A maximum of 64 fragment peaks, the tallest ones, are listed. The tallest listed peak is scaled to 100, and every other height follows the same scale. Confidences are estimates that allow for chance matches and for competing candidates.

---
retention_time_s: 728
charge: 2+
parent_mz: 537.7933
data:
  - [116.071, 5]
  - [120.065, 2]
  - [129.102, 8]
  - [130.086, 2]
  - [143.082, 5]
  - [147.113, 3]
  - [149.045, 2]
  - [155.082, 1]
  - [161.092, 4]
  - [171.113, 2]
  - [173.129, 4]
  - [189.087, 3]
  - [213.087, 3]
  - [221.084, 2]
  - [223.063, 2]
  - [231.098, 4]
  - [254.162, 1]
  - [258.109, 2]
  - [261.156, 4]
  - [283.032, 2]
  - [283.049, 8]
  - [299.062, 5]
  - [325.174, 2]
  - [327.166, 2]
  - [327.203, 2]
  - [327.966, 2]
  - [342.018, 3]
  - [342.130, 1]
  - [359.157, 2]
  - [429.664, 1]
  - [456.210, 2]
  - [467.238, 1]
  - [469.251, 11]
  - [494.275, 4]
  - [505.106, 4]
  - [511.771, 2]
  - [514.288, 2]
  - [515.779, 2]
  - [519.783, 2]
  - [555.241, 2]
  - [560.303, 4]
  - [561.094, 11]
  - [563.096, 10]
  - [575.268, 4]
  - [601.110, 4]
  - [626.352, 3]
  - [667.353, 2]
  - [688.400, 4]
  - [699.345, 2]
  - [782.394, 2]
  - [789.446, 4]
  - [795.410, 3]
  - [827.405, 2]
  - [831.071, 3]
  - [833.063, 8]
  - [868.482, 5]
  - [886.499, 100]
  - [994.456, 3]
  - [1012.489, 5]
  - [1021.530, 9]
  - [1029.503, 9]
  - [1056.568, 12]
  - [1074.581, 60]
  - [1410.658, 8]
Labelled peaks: 147.113 (y1), 261.156 (y2), 560.303 (y5), 688.400 (y6), 789.446 (y7), 886.499 (y8), 494.275 (y9^2), 189.087 (b2), 129.102 (y1-H2O), 130.086 (y1-NH3), 868.482 (y8-H2O), 161.092 (a2), 1074.581 (precursor), 327.203 (internal PTK), 626.352 (internal PTKGIE)
Best match: STPTKGIENK [firm]
Elemental formula: C45H79N13O17
Bonds covered: 7 of 9
Protein match: C-Jun-amino-terminal kinase-interacting protein 4 (SPAG9, O60271)
Position in protein: 364-373
Taxon: Homo sapiens
Residues whose order the peaks leave open: G6-E8

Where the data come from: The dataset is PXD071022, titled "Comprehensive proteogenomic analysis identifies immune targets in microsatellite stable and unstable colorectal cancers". The sample comes from Homo sapiens. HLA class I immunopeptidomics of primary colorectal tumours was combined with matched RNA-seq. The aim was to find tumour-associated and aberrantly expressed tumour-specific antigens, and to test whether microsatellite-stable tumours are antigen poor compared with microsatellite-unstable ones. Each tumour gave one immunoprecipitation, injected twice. The analysis was done without digesting the sample with a protease. What were the spectra measured on? Orbitrap Ascend.